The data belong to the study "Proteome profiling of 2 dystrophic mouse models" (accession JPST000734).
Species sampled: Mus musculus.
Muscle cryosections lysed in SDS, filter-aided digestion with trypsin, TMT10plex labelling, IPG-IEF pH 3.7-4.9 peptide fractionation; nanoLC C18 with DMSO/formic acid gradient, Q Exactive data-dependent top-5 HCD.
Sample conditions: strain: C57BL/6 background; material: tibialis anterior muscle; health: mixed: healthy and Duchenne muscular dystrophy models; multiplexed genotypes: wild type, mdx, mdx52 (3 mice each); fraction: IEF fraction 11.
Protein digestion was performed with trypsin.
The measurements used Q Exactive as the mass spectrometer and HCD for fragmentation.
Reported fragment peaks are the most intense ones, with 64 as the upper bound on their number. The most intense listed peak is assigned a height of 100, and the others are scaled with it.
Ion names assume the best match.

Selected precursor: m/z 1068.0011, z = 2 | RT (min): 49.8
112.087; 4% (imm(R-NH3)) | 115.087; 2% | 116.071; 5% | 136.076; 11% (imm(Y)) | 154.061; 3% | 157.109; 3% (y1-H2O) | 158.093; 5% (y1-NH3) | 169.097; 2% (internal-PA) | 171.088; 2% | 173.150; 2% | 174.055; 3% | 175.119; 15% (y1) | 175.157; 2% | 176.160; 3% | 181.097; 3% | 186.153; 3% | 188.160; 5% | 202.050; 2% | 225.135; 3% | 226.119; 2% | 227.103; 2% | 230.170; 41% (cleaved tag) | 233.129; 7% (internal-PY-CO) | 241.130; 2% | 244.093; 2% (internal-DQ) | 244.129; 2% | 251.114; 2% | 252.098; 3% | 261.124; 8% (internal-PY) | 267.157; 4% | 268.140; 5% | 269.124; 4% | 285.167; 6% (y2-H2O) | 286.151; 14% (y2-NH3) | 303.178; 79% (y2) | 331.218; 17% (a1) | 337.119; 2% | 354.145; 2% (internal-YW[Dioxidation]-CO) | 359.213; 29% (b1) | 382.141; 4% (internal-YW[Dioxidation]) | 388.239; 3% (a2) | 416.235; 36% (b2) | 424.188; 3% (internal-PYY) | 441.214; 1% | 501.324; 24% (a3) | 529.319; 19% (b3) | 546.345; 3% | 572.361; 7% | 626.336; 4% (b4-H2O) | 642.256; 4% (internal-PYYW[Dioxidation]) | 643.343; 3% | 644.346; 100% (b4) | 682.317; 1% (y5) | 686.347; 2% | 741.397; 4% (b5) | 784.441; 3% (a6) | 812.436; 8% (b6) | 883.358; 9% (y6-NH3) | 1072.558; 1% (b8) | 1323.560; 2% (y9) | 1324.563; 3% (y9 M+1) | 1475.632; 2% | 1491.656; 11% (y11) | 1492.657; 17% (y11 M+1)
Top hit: [TMT6plex]-EGIDPAPYYW[Dioxidation]YTDQR
Confidence in the match: 90%
Chemical formula: C95[13C]4H136N21[15N]O31
Calculated monoisotopic mass: 2133.9846 Da
Precursor mass error: +1.4 ppm
Bond coverage: 10 of 14
Protein match: Asparagine--tRNA ligase, cytoplasmic (Nars1, Q8BP47)
Position in protein: 503-517
Measured neutral mass: 2133.988 Da
Order not fixed by the main ion series: P7-Y8, Y9-W10, Y11-D13